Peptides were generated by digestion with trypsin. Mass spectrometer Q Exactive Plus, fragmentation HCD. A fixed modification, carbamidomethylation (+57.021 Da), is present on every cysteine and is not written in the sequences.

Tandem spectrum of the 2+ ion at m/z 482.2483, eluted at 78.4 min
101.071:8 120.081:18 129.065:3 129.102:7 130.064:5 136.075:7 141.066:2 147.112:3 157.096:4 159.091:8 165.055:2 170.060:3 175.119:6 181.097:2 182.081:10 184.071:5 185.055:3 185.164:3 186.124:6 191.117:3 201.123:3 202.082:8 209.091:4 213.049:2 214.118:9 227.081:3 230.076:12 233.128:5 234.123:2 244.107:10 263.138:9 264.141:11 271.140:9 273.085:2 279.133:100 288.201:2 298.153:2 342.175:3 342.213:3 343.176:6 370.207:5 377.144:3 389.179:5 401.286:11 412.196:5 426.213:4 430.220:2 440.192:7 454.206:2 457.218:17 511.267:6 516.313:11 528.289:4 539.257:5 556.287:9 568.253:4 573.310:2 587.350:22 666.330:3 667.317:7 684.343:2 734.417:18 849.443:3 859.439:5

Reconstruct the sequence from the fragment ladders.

At charge 2+, a precursor m/z of 482.2483 gives a neutral mass of 962.482 Da.

y ladder from the C-terminus, baseline water + proton = 19.018:
y1 175.119: +156.101 = R
y2 288.201: +113.082 = L/I
y3 401.286: +113.085 = L/I
y4 516.313: +115.027 = D
y5 587.350: +71.037 = A
y6 734.417: +147.067 = F
y7 849.443: +115.026 = D
MH+ exceeds the last y ion by 114.05, corresponding to N

b-ion ladder, read starting at the N-terminus, from a single proton (1.007):
b2 230.076: +229.069 = perhaps D + N (order unknown)
b3 377.144: +147.068 = F

The peptide NDFADLLR is the match, with a theoretical mass of 962.482 Da. The steps do not tell L from I, so the letters chosen there are not shown by the ladders.

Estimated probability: 99%
Ion assignments: 587.350 = y5 | 120.081 = imm(F) | 734.417 = y6 | 230.076 = b2 | 516.313 = y4 | 401.286 = y3 | 202.082 = a2 | 175.119 = y1 | 849.443 = y7 | 377.144 = b3 | 213.049 = b2-NH3 | 288.201 = y2